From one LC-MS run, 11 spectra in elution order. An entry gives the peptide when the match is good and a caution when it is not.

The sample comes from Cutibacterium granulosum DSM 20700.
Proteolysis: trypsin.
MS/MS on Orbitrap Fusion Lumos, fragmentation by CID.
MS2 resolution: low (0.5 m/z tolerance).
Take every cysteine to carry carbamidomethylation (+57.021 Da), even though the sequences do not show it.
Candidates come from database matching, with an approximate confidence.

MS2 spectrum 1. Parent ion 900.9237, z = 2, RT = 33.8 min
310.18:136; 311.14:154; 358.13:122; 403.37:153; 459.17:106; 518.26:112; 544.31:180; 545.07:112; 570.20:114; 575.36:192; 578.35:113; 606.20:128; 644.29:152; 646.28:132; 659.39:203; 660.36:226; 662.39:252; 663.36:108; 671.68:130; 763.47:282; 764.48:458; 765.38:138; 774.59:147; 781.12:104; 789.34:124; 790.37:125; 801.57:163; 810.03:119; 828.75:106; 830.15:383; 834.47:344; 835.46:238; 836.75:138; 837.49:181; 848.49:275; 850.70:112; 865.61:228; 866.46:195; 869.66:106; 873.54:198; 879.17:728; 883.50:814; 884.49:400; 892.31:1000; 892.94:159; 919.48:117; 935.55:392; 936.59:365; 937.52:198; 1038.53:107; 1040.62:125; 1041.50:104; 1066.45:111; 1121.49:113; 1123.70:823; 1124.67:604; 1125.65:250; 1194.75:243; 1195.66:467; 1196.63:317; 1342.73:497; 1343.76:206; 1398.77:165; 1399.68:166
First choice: TPEMFAGMTATSGDQKK at M+1 (0.99)
Calculated monoisotopic mass: 1798.8230 Da
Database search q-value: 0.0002
Neutral mass: 1799.833 Da (M+1 peak)
Order not shown by the fragments: T1-P2, E3-M4, Q15-K17
Fragment ions:
310.18:136 b3-18; 311.14:154 none; 358.13:122 none; 403.37:153 y3; 459.17:106 b4; 518.26:112 y4; 544.31:180 none; 545.07:112 none; 570.20:114 none; 575.36:192 y5; 578.35:113 a5; 606.20:128 b5; 644.29:152 none; 646.28:132 none; 659.39:203 b6-18; 660.36:226 none; 662.39:252 y6; 663.36:108 y6+i; 671.68:130 y13(2+); 763.47:282 y7; 764.48:458 none; 765.38:138 none; 774.59:147 none; 781.12:104 none; 789.34:124 none; 790.37:125 none; 801.57:163 y15(2+); 810.03:119 none; 828.75:106 none; 830.15:383 none; 834.47:344 y8; 835.46:238 y8+i; 836.75:138 none; 837.49:181 none; 848.49:275 none; 850.70:112 none; 865.61:228 none; 866.46:195 none; 869.66:106 none; 873.54:198 none; 879.17:728 none; 883.50:814 none; 884.49:400 none; 892.31:1000 precursor-17(2+); 892.94:159 none; 919.48:117 none; 935.55:392 y9; 936.59:365 none; 937.52:198 none; 1038.53:107 none; 1040.62:125 none; 1041.50:104 none; 1066.45:111 y10; 1121.49:113 none; 1123.70:823 y11; 1124.67:604 y11+i; 1125.65:250 none; 1194.75:243 y12; 1195.66:467 none; 1196.63:317 none; 1342.73:497 none; 1343.76:206 none; 1398.77:165 none; 1399.68:166 none

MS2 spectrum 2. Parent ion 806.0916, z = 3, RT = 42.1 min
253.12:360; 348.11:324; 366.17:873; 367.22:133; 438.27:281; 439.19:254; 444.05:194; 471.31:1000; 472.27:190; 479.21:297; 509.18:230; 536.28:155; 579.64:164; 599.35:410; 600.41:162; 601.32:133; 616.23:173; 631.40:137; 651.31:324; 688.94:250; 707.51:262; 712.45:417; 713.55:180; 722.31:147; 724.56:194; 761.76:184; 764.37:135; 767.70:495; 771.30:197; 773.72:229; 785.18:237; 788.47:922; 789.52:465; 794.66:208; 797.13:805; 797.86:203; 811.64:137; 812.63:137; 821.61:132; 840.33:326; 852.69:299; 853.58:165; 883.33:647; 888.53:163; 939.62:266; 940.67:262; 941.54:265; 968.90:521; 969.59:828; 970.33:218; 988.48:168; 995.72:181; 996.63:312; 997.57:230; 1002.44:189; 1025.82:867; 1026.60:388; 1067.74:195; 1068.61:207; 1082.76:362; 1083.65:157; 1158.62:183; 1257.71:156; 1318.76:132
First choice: DHLLGDHVDGVFAAQQIKPQAR at M+1 (0.98)
Calculated monoisotopic mass: 2414.2455 Da
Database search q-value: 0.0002
Neutral mass: 2415.253 Da (M+1 peak)
Order not shown by the fragments: H7-D9, G10-V11, F12-A13, P19-R22
Fragment ions:
253.12:360 b2; 348.11:324 none; 366.17:873 b3; 367.22:133 b3+i; 438.27:281 none; 439.19:254 none; 444.05:194 none; 471.31:1000 y4; 472.27:190 y4+i; 479.21:297 b4; 509.18:230 none; 536.28:155 b5; 579.64:164 b11(2+); 599.35:410 y5; 600.41:162 y5+i; 601.32:133 none; 616.23:173 none; 631.40:137 none; 651.31:324 b6; 688.94:250 b13(2+); 707.51:262 y13(2+); 712.45:417 y6; 713.55:180 y6+i; 722.31:147 none; 724.56:194 b14(2+); 761.76:184 none; 764.37:135 none; 767.70:495 y21(3+); 771.30:197 none; 773.72:229 none; 785.18:237 none; 788.47:922 b15(2+) or b7; 789.52:465 none; 794.66:208 none; 797.13:805 none; 797.86:203 none; 811.64:137 none; 812.63:137 none; 821.61:132 none; 840.33:326 y7; 852.69:299 b16(2+); 853.58:165 none; 883.33:647 y16(2+); 888.53:163 none; 939.62:266 none; 940.67:262 none; 941.54:265 none; 968.90:521 y18(2+); 969.59:828 none; 970.33:218 none; 988.48:168 none; 995.72:181 none; 996.63:312 none; 997.57:230 none; 1002.44:189 b9; 1025.82:867 y19(2+); 1026.60:388 none; 1067.74:195 none; 1068.61:207 none; 1082.76:362 none; 1083.65:157 none; 1158.62:183 b11; 1257.71:156 y11; 1318.76:132 none

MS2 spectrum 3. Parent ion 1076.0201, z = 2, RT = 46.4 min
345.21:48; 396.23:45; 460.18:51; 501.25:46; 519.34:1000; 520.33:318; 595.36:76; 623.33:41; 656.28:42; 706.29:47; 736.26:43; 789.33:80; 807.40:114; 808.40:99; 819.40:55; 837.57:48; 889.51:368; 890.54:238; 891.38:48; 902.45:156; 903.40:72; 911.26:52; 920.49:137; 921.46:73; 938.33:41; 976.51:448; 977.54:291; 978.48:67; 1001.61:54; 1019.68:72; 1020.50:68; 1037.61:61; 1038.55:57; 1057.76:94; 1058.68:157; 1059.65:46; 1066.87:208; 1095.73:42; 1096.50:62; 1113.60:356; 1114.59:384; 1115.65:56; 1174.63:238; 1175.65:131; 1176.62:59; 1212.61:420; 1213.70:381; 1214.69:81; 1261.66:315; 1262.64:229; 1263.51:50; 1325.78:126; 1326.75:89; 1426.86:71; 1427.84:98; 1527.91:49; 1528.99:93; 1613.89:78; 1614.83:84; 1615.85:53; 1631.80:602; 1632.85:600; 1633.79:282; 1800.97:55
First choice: AGAMEYTTIVHSPASDPAGFK at M+1 (0.90)
Calculated monoisotopic mass: 2149.0150 Da
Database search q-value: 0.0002
Neutral mass: 2150.026 Da (M+1 peak)
Order not shown by the fragments: A1-E5, P13-D16, P17-K21
Fragment ions:
345.21:48 none; 396.23:45 none; 460.18:51 b5; 501.25:46 y5-18; 519.34:1000 y5; 520.33:318 y5+i; 595.36:76 a6; 623.33:41 b6; 656.28:42 none; 706.29:47 b7-18; 736.26:43 none; 789.33:80 none; 807.40:114 b8-18; 808.40:99 none; 819.40:55 none; 837.57:48 none; 889.51:368 y9; 890.54:238 y9+i; 891.38:48 none; 902.45:156 none; 903.40:72 none; 911.26:52 none; 920.49:137 b9-18; 921.46:73 none; 938.33:41 none; 976.51:448 y10; 977.54:291 y10+i; 978.48:67 none; 1001.61:54 none; 1019.68:72 b10-18; 1020.50:68 none; 1037.61:61 b10; 1038.55:57 none; 1057.76:94 none; 1058.68:157 none; 1059.65:46 none; 1066.87:208 precursor-18(2+); 1095.73:42 none; 1096.50:62 y11-17; 1113.60:356 y11; 1114.59:384 none; 1115.65:56 none; 1174.63:238 b11; 1175.65:131 b11+i; 1176.62:59 none; 1212.61:420 y12; 1213.70:381 y12+i; 1214.69:81 none; 1261.66:315 b12; 1262.64:229 b12+i; 1263.51:50 none; 1325.78:126 y13; 1326.75:89 y13+i; 1426.86:71 y14; 1427.84:98 none; 1527.91:49 y15; 1528.99:93 none; 1613.89:78 b16-18; 1614.83:84 b16-18+i; 1615.85:53 none; 1631.80:602 b16; 1632.85:600 b16+i; 1633.79:282 none; 1800.97:55 none

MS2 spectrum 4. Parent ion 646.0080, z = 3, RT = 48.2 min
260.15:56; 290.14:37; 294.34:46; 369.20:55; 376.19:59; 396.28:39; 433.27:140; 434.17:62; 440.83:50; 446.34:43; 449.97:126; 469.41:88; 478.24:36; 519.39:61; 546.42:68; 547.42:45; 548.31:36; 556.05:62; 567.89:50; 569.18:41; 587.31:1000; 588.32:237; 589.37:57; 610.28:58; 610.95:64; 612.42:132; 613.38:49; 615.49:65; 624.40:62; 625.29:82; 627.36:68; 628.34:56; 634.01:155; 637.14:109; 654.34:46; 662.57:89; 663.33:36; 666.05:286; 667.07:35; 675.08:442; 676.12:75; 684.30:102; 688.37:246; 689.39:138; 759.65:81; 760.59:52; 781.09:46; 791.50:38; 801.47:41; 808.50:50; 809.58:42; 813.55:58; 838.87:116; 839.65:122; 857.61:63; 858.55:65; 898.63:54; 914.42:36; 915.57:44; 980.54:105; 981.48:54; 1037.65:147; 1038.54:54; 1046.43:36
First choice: IFHDVPVGDGPLTPTVDR at M+1 (0.99)
Calculated monoisotopic mass: 1933.9898 Da
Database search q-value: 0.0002
Neutral mass: 1935.002 Da (M+1 peak)
Order not shown by the fragments: I1-V5, P6-V7, P14-V16, D17-R18
Fragment ions:
260.15:56 none; 290.14:37 y2; 294.34:46 none; 369.20:55 none; 376.19:59 none; 396.28:39 none; 433.27:140 b8(2+); 434.17:62 none; 440.83:50 none; 446.34:43 none; 449.97:126 y8(2+); 469.41:88 y9-18(2+); 478.24:36 none; 519.39:61 b10(2+); 546.42:68 none; 547.42:45 none; 548.31:36 none; 556.05:62 none; 567.89:50 b11(2+); 569.18:41 none; 587.31:1000 y5; 588.32:237 y5+i; 589.37:57 none; 610.28:58 none; 610.95:64 none; 612.42:132 b5; 613.38:49 b5+i; 615.49:65 none; 624.40:62 b12(2+); 625.29:82 none; 627.36:68 none; 628.34:56 none; 634.01:155 none; 637.14:109 none; 654.34:46 none; 662.57:89 y13(2+); 663.33:36 none; 666.05:286 b13-18(2+); 667.07:35 none; 675.08:442 b13(2+); 676.12:75 none; 684.30:102 none; 688.37:246 y6; 689.39:138 y6+i; 759.65:81 none; 760.59:52 none; 781.09:46 none; 791.50:38 none; 801.47:41 y7; 808.50:50 b7; 809.58:42 none; 813.55:58 none; 838.87:116 none; 839.65:122 none; 857.61:63 none; 858.55:65 none; 898.63:54 y8; 914.42:36 none; 915.57:44 none; 980.54:105 b9; 981.48:54 b9+i; 1037.65:147 b10; 1038.54:54 b10+i; 1046.43:36 none

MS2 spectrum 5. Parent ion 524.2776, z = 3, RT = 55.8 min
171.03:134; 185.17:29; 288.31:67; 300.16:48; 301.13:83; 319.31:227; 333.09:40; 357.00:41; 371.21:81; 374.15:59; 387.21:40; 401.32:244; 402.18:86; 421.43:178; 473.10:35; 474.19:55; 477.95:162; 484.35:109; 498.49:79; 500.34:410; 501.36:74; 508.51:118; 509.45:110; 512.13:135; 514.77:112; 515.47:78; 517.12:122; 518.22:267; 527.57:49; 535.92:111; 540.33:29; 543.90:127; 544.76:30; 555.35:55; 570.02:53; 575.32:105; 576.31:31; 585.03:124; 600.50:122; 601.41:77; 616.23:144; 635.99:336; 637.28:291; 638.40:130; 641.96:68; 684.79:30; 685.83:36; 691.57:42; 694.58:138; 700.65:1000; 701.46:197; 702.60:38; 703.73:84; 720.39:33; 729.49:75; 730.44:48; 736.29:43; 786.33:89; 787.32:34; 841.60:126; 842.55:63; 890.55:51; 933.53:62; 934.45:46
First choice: AVEALAAHMTTWLR at M+1 (0.99)
Calculated monoisotopic mass: 1568.8133 Da
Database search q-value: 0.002
Neutral mass: 1569.811 Da (M+1 peak)
Order not shown by the fragments: A7-T10, L13-R14
Fragment ions:
171.03:134 b2; 185.17:29 none; 288.31:67 none; 300.16:48 b3; 301.13:83 none; 319.31:227 none; 333.09:40 none; 357.00:41 none; 371.21:81 b4; 374.15:59 none; 387.21:40 none; 401.32:244 none; 402.18:86 none; 421.43:178 none; 473.10:35 none; 474.19:55 y3; 477.95:162 none; 484.35:109 b5; 498.49:79 b10(2+); 500.34:410 y13(3+); 501.36:74 none; 508.51:118 y8(2+); 509.45:110 none; 512.13:135 none; 514.77:112 none; 515.47:78 none; 517.12:122 none; 518.22:267 precursor-18(3+); 527.57:49 none; 535.92:111 none; 540.33:29 none; 543.90:127 y9(2+); 544.76:30 none; 555.35:55 b6; 570.02:53 none; 575.32:105 y4; 576.31:31 y4+i; 585.03:124 none; 600.50:122 y10(2+); 601.41:77 none; 616.23:144 none; 635.99:336 y11(2+); 637.28:291 none; 638.40:130 none; 641.96:68 b12(2+); 684.79:30 none; 685.83:36 none; 691.57:42 none; 694.58:138 none; 700.65:1000 y12(2+); 701.46:197 none; 702.60:38 none; 703.73:84 none; 720.39:33 none; 729.49:75 none; 730.44:48 none; 736.29:43 none; 786.33:89 none; 787.32:34 none; 841.60:126 none; 842.55:63 none; 890.55:51 none; 933.53:62 none; 934.45:46 none

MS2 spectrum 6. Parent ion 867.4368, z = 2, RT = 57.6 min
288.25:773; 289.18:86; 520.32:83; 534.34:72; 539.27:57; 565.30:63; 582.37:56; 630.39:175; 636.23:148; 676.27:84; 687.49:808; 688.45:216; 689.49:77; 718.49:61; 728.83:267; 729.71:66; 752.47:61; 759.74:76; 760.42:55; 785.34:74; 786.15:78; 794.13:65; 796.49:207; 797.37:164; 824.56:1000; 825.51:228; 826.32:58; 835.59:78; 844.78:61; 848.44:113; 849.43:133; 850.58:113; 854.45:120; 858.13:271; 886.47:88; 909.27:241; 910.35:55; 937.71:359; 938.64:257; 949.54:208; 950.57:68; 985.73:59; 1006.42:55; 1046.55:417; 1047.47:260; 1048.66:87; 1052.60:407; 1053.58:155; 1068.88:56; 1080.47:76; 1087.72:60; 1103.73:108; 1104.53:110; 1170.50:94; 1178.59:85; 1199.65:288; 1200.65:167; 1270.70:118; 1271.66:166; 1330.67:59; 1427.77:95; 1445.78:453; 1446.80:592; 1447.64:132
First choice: YLGEAFDIHGGGIDLR at M+1 (0.99)
Calculated monoisotopic mass: 1731.8580 Da
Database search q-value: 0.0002
Neutral mass: 1732.859 Da (M+1 peak)
Order not shown by the fragments: G3-E4, G11-I13, L15-R16
Fragment ions:
288.25:773 y2; 289.18:86 none; 520.32:83 none; 534.34:72 b5; 539.27:57 none; 565.30:63 none; 582.37:56 none; 630.39:175 y6; 636.23:148 y12(2+); 676.27:84 none; 687.49:808 y7; 688.45:216 y7+i; 689.49:77 none; 718.49:61 none; 728.83:267 y14(2+); 729.71:66 none; 752.47:61 none; 759.74:76 none; 760.42:55 none; 785.34:74 y15(2+); 786.15:78 none; 794.13:65 none; 796.49:207 b7; 797.37:164 none; 824.56:1000 y8; 825.51:228 y8+i; 826.32:58 none; 835.59:78 none; 844.78:61 none; 848.44:113 none; 849.43:133 none; 850.58:113 none; 854.45:120 none; 858.13:271 precursor-18(2+); 886.47:88 none; 909.27:241 b8; 910.35:55 b8+i; 937.71:359 y9; 938.64:257 y9+i; 949.54:208 none; 950.57:68 none; 985.73:59 none; 1006.42:55 none; 1046.55:417 b9; 1047.47:260 b9+i; 1048.66:87 none; 1052.60:407 y10; 1053.58:155 y10+i; 1068.88:56 none; 1080.47:76 none; 1087.72:60 none; 1103.73:108 b10; 1104.53:110 none; 1170.50:94 none; 1178.59:85 none; 1199.65:288 y11; 1200.65:167 y11+i; 1270.70:118 y12; 1271.66:166 none; 1330.67:59 b13; 1427.77:95 b14-18; 1445.78:453 b14; 1446.80:592 none; 1447.64:132 none

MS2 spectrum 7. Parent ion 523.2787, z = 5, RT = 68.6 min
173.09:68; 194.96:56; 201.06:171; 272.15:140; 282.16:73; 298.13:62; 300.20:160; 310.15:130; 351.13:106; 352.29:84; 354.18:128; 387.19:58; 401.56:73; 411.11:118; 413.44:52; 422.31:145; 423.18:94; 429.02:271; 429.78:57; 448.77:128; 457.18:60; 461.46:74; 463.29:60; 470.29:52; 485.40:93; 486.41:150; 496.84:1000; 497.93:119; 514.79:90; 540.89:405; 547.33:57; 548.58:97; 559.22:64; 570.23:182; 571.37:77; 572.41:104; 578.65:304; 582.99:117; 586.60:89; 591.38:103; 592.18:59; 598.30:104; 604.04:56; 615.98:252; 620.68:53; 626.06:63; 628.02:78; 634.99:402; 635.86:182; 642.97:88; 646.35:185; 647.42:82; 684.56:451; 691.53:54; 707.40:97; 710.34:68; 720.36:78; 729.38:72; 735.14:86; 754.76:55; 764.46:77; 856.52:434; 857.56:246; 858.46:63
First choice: HGDFLHLGDTHLLWLPLSHAFGK at M+1 (0.99)
Calculated monoisotopic mass: 2610.3496 Da
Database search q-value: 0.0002
Neutral mass: 2611.357 Da (M+1 peak)
Order not shown by the fragments: H1-D3, G8-D9, L13-W14, P16-L17, F21-K23
Fragment ions:
173.09:68 none; 194.96:56 none; 201.06:171 none; 272.15:140 none; 282.16:73 a3; 298.13:62 none; 300.20:160 none; 310.15:130 b3; 351.13:106 y3; 352.29:84 none; 354.18:128 b6(2+); 387.19:58 none; 401.56:73 none; 411.11:118 b11(3+) or b7(2+); 413.44:52 none; 422.31:145 y4; 423.18:94 none; 429.02:271 none; 429.78:57 none; 448.77:128 none; 457.18:60 b4; 461.46:74 none; 463.29:60 none; 470.29:52 none; 485.40:93 y9(2+); 486.41:150 none; 496.84:1000 b9(2+); 497.93:119 none; 514.79:90 none; 540.89:405 y14(3+); 547.33:57 b10(2+); 548.58:97 b14(3+); 559.22:64 y5; 570.23:182 b5; 571.37:77 b5+i; 572.41:104 none; 578.65:304 y10(2+) or y15(3+); 582.99:117 none; 586.60:89 none; 591.38:103 none; 592.18:59 none; 598.30:104 y16(3+); 604.04:56 none; 615.98:252 b11(2+); 620.68:53 none; 626.06:63 none; 628.02:78 none; 634.99:402 y11(2+); 635.86:182 none; 642.97:88 none; 646.35:185 y6; 647.42:82 y6+i; 684.56:451 none; 691.53:54 y12(2+); 707.40:97 b6; 710.34:68 none; 720.36:78 none; 729.38:72 none; 735.14:86 none; 754.76:55 none; 764.46:77 none; 856.52:434 y8; 857.56:246 y8+i; 858.46:63 none

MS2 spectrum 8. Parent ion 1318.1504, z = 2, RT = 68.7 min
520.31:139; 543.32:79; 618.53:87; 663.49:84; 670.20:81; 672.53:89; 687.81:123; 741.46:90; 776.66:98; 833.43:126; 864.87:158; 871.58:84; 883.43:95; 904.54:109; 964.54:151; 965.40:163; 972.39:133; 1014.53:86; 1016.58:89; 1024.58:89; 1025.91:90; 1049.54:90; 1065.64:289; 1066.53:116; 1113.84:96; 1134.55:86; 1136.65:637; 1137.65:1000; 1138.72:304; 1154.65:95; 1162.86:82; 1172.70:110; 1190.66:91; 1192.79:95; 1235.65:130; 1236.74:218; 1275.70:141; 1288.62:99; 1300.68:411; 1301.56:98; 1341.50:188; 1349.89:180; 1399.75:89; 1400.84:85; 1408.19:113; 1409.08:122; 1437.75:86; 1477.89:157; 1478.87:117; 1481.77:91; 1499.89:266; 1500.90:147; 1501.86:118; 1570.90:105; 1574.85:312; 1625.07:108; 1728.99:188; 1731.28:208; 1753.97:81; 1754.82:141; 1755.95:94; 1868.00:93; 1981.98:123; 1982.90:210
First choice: GLPISSVDLCDELVATCGQVTANSK at M+1 (0.50); GLPISSVDLCDELVATCGQ[+0.9840]VTANSK (0.30); GLPISSVDLCDELVATCGQVTAN[+0.9840]SK (0.10)
The 1 Da shift has two readings: isotope or deamidation.
Neutral mass: 2634.286 Da (M+1 peak)
Fragment ions, assuming the first:
520.31:139 y5; 543.32:79 none; 618.53:87 y12(2+); 663.49:84 none; 670.20:81 none; 672.53:89 none; 687.81:123 none; 741.46:90 a8; 776.66:98 none; 833.43:126 none; 864.87:158 none; 871.58:84 none; 883.43:95 none; 904.54:109 none; 964.54:151 y9; 965.40:163 none; 972.39:133 none; 1014.53:86 a10; 1016.58:89 none; 1024.58:89 b10-18; 1025.91:90 none; 1049.54:90 none; 1065.64:289 y10; 1066.53:116 y10+i; 1113.84:96 none; 1134.55:86 none; 1136.65:637 y11; 1137.65:1000 none; 1138.72:304 none; 1154.65:95 none; 1162.86:82 none; 1172.70:110 none; 1190.66:91 none; 1192.79:95 none; 1235.65:130 y12; 1236.74:218 none; 1275.70:141 none; 1288.62:99 none; 1300.68:411 none; 1301.56:98 none; 1341.50:188 none; 1349.89:180 none; 1399.75:89 b13; 1400.84:85 b13+i; 1408.19:113 none; 1409.08:122 none; 1437.75:86 none; 1477.89:157 y14; 1478.87:117 y14+i; 1481.77:91 none; 1499.89:266 none; 1500.90:147 none; 1501.86:118 none; 1570.90:105 none; 1574.85:312 y15-18; 1625.07:108 none; 1728.99:188 none; 1731.28:208 none; 1753.97:81 none; 1754.82:141 none; 1755.95:94 none; 1868.00:93 none; 1981.98:123 none; 1982.90:210 none

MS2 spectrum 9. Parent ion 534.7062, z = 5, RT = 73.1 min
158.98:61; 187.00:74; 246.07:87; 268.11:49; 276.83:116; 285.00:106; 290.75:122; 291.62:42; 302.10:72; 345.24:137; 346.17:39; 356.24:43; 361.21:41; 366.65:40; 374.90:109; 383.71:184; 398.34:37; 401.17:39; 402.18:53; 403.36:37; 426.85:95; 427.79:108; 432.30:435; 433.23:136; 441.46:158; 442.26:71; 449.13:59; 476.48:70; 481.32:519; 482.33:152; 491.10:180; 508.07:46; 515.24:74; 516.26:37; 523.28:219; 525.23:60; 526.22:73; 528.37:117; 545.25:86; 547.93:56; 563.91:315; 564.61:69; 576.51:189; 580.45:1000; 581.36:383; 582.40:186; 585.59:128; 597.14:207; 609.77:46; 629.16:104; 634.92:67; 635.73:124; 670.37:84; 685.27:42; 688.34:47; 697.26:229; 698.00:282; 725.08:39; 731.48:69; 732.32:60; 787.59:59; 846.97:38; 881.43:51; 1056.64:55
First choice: QRPVVWDVLEEVIKEHPVLLNR at M+1 (0.99)
Calculated monoisotopic mass: 2667.4861 Da
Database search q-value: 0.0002
Neutral mass: 2668.495 Da (M+1 peak)
Order not shown by the fragments: Q1-R2, P3-V4, L9-H16, P17-V18, L20-R22
Fragment ions:
158.98:61 W immonium; 187.00:74 none; 246.07:87 none; 268.11:49 b2-17; 276.83:116 none; 285.00:106 b2; 290.75:122 b5(2+); 291.62:42 none; 302.10:72 none; 345.24:137 none; 346.17:39 none; 356.24:43 y6(2+); 361.21:41 none; 366.65:40 none; 374.90:109 none; 383.71:184 b6(2+); 398.34:37 none; 401.17:39 none; 402.18:53 y3; 403.36:37 none; 426.85:95 none; 427.79:108 none; 432.30:435 none; 433.23:136 none; 441.46:158 b7(2+); 442.26:71 none; 449.13:59 none; 476.48:70 none; 481.32:519 b4; 482.33:152 b4+i; 491.10:180 b8(2+); 508.07:46 none; 515.24:74 y4; 516.26:37 none; 523.28:219 none; 525.23:60 none; 526.22:73 none; 528.37:117 none; 545.25:86 none; 547.93:56 none; 563.91:315 y14(3+); 564.61:69 none; 576.51:189 none; 580.45:1000 b5; 581.36:383 b5+i; 582.40:186 none; 585.59:128 none; 597.14:207 none; 609.77:46 none; 629.16:104 none; 634.92:67 none; 635.73:124 none; 670.37:84 none; 685.27:42 none; 688.34:47 none; 697.26:229 y17(3+); 698.00:282 none; 725.08:39 none; 731.48:69 none; 732.32:60 none; 787.59:59 none; 846.97:38 none; 881.43:51 b7; 1056.64:55 none

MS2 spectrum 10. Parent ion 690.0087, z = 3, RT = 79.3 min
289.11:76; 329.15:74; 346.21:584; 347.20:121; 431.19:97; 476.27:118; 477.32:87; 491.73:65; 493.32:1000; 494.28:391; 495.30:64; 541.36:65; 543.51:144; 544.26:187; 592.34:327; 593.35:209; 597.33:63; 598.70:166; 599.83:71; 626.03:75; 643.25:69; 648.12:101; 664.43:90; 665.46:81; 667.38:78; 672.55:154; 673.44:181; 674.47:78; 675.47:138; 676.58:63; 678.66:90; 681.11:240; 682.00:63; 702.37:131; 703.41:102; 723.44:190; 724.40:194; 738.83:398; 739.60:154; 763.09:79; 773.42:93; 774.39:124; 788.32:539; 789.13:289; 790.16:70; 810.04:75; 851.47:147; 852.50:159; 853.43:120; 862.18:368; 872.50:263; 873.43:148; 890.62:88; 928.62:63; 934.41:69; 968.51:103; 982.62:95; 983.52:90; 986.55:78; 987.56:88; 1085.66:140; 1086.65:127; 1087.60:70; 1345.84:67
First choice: ISDDLGTAVN[+0.9840]VMQMVFGNR (0.85); something unlisted (0.15)
Calculated monoisotopic mass: 2066.9765 Da
Neutral mass: 2067.004 Da
Order not shown by the fragments: I1-S2, G6-T7, N18-R19
Fragment ions:
289.11:76 y2; 329.15:74 y3-17; 346.21:584 y3; 347.20:121 none; 431.19:97 b4; 476.27:118 y4-17; 477.32:87 none; 491.73:65 y8(2+); 493.32:1000 y4; 494.28:391 none; 495.30:64 none; 541.36:65 y9(2+); 543.51:144 none; 544.26:187 b5; 592.34:327 y5; 593.35:209 none; 597.33:63 none; 598.70:166 y10(2+); 599.83:71 none; 626.03:75 none; 643.25:69 none; 648.12:101 none; 664.43:90 b13-18(2+); 665.46:81 none; 667.38:78 none; 672.55:154 none; 673.44:181 b13(2+); 674.47:78 none; 675.47:138 none; 676.58:63 none; 678.66:90 none; 681.11:240 none; 682.00:63 none; 702.37:131 b7; 703.41:102 none; 723.44:190 y6; 724.40:194 none; 738.83:398 b14(2+); 739.60:154 none; 763.09:79 y14(2+); 773.42:93 b8; 774.39:124 none; 788.32:539 b15(2+); 789.13:289 none; 790.16:70 none; 810.04:75 none; 851.47:147 y7; 852.50:159 none; 853.43:120 none; 862.18:368 b16(2+); 872.50:263 b9; 873.43:148 b9+i; 890.62:88 b17(2+); 928.62:63 none; 934.41:69 y17(2+); 968.51:103 none; 982.62:95 y8; 983.52:90 none; 986.55:78 none; 987.56:88 b10; 1085.66:140 none; 1086.65:127 none; 1087.60:70 none; 1345.84:67 b13

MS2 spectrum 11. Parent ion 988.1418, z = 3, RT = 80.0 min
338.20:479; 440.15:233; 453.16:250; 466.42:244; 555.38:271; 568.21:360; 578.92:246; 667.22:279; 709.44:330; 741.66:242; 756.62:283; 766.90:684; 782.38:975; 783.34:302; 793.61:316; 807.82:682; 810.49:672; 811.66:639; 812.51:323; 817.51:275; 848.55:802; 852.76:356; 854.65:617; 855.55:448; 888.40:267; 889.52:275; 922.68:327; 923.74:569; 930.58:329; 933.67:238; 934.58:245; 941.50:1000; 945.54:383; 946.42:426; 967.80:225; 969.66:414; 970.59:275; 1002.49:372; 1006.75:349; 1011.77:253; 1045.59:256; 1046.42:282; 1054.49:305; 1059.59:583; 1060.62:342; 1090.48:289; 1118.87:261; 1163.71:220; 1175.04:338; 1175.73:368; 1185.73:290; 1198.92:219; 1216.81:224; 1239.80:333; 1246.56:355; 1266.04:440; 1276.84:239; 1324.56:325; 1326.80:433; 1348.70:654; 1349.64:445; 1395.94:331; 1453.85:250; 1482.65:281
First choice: LGVDAVWLSPFYPSALADGGYDVDDYR at M+1 (0.99)
Calculated monoisotopic mass: 2960.3869 Da
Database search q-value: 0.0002
Neutral mass: 2961.404 Da (M+1 peak)
Order not shown by the fragments: L1-V6, P10-F11, P13-S14, A15-D18, Y26-R27
Fragment ions:
338.20:479 y2; 440.15:233 none; 453.16:250 y3; 466.42:244 none; 555.38:271 b6; 568.21:360 y4; 578.92:246 none; 667.22:279 y5; 709.44:330 none; 741.66:242 b7; 756.62:283 none; 766.90:684 b14(2+); 782.38:975 y6; 783.34:302 y6+i; 793.61:316 b15-18(2+); 807.82:682 y15(2+); 810.49:672 none; 811.66:639 none; 812.51:323 none; 817.51:275 none; 848.55:802 none; 852.76:356 none; 854.65:617 b8; 855.55:448 none; 888.40:267 none; 889.52:275 none; 922.68:327 none; 923.74:569 none; 930.58:329 none; 933.67:238 none; 934.58:245 none; 941.50:1000 b9; 945.54:383 y7; 946.42:426 none; 967.80:225 none; 969.66:414 none; 970.59:275 none; 1002.49:372 y8; 1006.75:349 none; 1011.77:253 none; 1045.59:256 y19-18(2+); 1046.42:282 none; 1054.49:305 y19(2+); 1059.59:583 y9; 1060.62:342 y9+i; 1090.48:289 b21(2+); 1118.87:261 none; 1163.71:220 none; 1175.04:338 none; 1175.73:368 none; 1185.73:290 b11; 1198.92:219 none; 1216.81:224 none; 1239.80:333 none; 1246.56:355 none; 1266.04:440 none; 1276.84:239 none; 1324.56:325 none; 1326.80:433 none; 1348.70:654 b12; 1349.64:445 b12+i; 1395.94:331 none; 1453.85:250 none; 1482.65:281 none